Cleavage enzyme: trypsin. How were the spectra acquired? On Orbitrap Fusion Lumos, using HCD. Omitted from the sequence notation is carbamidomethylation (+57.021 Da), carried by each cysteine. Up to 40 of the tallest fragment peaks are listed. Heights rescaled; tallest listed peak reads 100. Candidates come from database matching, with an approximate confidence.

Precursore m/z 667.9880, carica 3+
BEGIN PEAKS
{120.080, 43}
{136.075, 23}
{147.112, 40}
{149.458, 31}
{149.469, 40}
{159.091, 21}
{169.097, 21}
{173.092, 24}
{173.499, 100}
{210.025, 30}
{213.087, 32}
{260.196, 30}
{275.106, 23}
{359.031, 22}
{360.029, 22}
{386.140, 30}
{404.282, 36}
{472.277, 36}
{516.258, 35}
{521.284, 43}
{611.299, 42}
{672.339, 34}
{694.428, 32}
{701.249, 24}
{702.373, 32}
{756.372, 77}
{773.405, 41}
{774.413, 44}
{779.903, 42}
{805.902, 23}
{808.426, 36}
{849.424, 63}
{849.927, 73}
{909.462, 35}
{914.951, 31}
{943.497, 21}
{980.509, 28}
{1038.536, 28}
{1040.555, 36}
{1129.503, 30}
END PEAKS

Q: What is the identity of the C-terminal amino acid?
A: Lysine, K.

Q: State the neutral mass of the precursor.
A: Neutral mass = 3 × (m/z − 1.00728) = 2000.942 Da.

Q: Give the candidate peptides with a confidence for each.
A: [Acetyl]-MTEWEAATPAVAETPDIK
Est. probability: 99%

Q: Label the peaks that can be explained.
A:
- y1+, 147.112
- imm. W, 159.091
- y2+, 260.196
- b2+, 275.106
- b3-H2O+, 386.140
- y4+, 472.277
- b5-H2O+, 701.249
- y6+, 702.373
- y7-NH3+, 756.372
- y7+, 773.405
- y17++, 914.951
- y9+, 943.497
- y10+, 1040.555

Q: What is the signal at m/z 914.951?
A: The peak at m/z 914.951 is y17++: the last 17 residues (TEWEAATPAVAETPDIK), charge 2+.

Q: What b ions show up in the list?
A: b2.